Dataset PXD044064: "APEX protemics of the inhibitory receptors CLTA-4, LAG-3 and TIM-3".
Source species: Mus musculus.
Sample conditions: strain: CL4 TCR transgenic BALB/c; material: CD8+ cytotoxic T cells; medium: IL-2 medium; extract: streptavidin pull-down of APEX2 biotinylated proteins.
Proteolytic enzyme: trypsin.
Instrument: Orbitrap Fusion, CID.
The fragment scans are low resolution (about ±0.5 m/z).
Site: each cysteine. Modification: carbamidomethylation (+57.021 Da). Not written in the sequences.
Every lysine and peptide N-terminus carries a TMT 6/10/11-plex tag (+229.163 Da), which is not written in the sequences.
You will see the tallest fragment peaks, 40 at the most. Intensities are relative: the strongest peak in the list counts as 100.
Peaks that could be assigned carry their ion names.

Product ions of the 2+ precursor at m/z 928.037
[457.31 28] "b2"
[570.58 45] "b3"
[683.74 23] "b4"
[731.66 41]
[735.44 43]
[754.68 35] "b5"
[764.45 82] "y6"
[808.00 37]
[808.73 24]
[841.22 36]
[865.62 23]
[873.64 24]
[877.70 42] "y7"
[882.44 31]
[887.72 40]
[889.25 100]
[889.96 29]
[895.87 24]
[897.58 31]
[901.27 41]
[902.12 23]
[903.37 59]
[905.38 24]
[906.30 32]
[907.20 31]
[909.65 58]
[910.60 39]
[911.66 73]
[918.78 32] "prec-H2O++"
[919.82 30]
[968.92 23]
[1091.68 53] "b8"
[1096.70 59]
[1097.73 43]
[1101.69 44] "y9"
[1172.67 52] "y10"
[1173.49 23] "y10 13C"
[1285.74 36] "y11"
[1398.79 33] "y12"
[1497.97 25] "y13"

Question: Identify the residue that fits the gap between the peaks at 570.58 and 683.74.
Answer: Peak-to-peak difference 113.16; matches leucine or isoleucine (L/I), residue mass 113.08.

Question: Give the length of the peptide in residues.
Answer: It has 14 residues.

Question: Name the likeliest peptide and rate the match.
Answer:
1. QVLIASHLPSYELR	firm

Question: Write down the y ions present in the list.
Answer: y6, y7, y9, y10, y11, y12 and y13.

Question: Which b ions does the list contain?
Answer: b2, b3, b4, b5 and b8.